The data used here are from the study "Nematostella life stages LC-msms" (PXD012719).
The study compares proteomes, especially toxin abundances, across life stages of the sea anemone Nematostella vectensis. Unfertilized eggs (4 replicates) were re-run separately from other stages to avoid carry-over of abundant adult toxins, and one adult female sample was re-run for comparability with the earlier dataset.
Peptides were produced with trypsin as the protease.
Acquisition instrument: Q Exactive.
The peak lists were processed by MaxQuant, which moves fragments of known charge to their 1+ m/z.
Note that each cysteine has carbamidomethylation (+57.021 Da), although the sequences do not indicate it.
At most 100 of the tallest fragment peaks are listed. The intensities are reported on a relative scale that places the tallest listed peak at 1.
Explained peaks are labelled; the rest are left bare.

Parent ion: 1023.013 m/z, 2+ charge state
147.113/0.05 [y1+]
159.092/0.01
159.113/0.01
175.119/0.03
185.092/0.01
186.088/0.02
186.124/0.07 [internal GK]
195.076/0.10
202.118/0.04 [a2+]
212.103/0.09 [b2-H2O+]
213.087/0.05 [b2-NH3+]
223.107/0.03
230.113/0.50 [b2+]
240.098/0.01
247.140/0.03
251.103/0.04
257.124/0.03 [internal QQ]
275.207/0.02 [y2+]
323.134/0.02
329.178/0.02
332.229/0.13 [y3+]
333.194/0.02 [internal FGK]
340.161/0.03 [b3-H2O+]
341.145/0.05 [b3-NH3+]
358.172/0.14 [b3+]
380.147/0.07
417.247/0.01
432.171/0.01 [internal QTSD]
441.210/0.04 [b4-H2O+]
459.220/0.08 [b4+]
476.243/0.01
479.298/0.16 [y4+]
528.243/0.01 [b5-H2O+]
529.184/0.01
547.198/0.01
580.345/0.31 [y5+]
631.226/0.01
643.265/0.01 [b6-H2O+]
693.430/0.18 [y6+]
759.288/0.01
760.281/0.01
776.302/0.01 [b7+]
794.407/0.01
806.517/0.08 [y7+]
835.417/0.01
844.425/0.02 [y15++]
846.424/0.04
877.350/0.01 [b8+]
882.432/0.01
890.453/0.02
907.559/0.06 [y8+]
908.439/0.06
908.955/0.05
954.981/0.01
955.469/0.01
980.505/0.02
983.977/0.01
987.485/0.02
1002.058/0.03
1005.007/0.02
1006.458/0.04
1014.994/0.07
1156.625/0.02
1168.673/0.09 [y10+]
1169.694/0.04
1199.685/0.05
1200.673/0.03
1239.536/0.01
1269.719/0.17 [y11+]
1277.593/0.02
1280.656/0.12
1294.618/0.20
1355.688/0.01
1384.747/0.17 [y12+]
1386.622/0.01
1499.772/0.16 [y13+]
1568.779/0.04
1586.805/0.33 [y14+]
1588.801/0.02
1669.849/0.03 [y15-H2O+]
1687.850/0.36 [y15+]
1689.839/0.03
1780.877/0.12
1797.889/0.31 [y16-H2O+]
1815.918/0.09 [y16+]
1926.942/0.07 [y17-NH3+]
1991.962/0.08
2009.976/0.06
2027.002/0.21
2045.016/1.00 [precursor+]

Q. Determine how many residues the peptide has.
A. The peptide has 18 residues.

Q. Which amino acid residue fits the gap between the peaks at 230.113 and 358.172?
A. The peaks are 128.059 apart, matching glutamine (Q) with residue mass 128.059.

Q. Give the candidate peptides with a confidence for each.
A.
- TQQTSDDTFNTLLTFGKK, probability 99%